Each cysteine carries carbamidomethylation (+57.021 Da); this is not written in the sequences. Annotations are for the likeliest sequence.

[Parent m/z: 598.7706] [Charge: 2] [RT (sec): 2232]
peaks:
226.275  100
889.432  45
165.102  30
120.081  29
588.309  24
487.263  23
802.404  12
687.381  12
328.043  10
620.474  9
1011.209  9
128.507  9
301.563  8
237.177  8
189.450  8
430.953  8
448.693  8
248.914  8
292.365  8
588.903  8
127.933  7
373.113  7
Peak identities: 487.263 [y5]; 588.309 [y6 +T]; 687.381 [y7 +V]; 802.404 [y8 +D]; 889.432 [y9 +S]; 120.081 [imm F]
Call: FCSDVTPGSAR
Posterior probability: 99%
Modifications: only the fixed ones | Formula: C49H77N15O18S | Share of listed intensity explained: 37% | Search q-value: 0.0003 | Source protein: Golgi apparatus protein 1 (CHLRE_01g005050v5, A8JFZ2)

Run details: The study covers Synechocystis sp. PCC 6803 and Chlamydomonas reinhardtii. Experimental condition: extract: co-immunoprecipitation eluate, in-gel trypsin digest. The proteins were cleaved with trypsin. Fragmentation was carried out by HCD.